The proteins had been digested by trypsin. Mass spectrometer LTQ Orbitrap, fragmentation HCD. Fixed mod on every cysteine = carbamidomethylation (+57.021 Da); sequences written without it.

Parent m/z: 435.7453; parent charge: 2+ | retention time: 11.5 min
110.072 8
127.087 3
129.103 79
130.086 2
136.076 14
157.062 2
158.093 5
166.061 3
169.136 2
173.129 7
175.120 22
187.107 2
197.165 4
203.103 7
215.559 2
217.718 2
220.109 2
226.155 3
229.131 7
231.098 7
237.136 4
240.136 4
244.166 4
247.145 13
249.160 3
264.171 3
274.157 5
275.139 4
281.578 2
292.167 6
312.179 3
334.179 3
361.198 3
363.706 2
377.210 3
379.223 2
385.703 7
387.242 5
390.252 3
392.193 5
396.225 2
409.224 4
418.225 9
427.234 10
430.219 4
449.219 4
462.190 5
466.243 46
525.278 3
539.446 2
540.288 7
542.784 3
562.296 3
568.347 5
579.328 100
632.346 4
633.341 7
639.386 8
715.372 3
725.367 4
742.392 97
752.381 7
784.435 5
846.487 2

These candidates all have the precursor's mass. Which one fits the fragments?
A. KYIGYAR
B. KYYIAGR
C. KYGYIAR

A = KYIGYAR. Tally of matched b and y ions: 6 for A, 4 for B and 4 for C.

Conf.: very high
Assignments: 136.076 = imm. Y; 158.093 = y1-NH3; 175.120 = y1; 229.131 = y2-NH3; 264.171 = a2; 274.157 = b2-H2O; 275.139 = b2-NH3; 292.167 = b2; 334.179 = internal YIG; 387.242 = b3-H2O; 392.193 = y3-NH3; 409.224 = y3; 427.234 = precursor-NH3++; 449.219 = y4-NH3; 466.243 = y4; 562.296 = y5-NH3; 579.328 = y5; 725.367 = y6-NH3; 742.392 = y6